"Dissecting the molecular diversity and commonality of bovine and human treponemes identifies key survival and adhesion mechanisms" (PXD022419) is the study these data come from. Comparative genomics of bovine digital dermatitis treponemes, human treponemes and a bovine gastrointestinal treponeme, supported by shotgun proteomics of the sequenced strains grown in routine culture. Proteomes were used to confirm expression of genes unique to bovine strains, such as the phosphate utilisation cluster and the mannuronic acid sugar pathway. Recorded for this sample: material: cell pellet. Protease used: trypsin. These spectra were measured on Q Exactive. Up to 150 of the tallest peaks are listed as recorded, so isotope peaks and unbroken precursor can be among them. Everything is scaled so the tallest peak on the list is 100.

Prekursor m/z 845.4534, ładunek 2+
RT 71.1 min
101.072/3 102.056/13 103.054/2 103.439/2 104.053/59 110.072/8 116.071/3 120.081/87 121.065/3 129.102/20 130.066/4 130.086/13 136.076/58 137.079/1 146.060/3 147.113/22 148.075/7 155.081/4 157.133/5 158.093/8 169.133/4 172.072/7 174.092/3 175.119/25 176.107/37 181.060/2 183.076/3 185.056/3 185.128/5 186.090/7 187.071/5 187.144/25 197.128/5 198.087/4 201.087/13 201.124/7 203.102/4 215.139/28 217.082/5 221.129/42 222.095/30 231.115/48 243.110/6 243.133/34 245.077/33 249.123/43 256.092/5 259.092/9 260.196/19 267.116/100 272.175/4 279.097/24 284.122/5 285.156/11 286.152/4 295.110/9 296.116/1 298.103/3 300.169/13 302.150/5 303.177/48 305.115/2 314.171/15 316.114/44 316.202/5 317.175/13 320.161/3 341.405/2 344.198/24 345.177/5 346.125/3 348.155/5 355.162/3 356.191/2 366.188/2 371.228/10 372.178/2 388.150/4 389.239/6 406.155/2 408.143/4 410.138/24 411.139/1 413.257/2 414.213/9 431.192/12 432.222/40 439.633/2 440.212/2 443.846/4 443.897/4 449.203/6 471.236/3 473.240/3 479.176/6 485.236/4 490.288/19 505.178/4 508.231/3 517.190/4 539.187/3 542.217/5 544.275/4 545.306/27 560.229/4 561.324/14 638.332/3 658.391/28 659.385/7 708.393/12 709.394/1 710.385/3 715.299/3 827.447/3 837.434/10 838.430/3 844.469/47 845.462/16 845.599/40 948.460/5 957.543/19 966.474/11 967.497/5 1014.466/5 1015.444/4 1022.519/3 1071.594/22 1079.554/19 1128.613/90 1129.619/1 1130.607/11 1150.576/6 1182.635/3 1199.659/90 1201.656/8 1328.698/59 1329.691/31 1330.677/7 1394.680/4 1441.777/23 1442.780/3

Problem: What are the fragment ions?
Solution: 175.12: y1, 303.18: y2, 432.22: y3, 545.31: y4, 658.39: y5, 957.54: y7, 1071.59: y8, 1128.61: y9, 1199.66: y10, 1328.70: y11, 1441.78: y12, 249.12: b2, 158.09: y1-NH3, 286.15: y2-NH3, 414.21: y3-H2O, 827.45: y6-NH3, 1182.64: y10-NH3, 231.12: b2-H2O, 344.20: b3-H2O, 473.24: b4-H2O, 544.28: b5-H2O, 221.13: a2, 172.07: GN internal, 183.08: EA-H2O internal, 187.14: TI-CO internal, 197.13: TI-H2O internal, 201.09: EA internal, 215.14: TI internal, 243.11: AGN internal, 243.13: IE internal, 272.18: LW-CO internal, 285.16: GNL internal, 300.17: LW internal, 314.17: IEA internal, 356.19: AGNL internal, 413.26: LWL internal, 471.24: GNLW internal, 101.07: Imm-Q, 102.06: Imm-E, 120.08: Imm-F, 1129.62: y9 iso1, 1329.69: y11 iso1, 1442.78: y12 iso1

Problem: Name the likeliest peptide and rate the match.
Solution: FTIEAGNLWLIEQR
Probability correct: 0.99
Also possible: none

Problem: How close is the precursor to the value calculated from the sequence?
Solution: m/z calculated: 845.4516. Resulting error: +2.2 ppm.

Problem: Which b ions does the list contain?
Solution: b2.

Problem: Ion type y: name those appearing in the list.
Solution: y1, y2, y3, y4, y5, y7, y8, y9, y10, y11 and y12.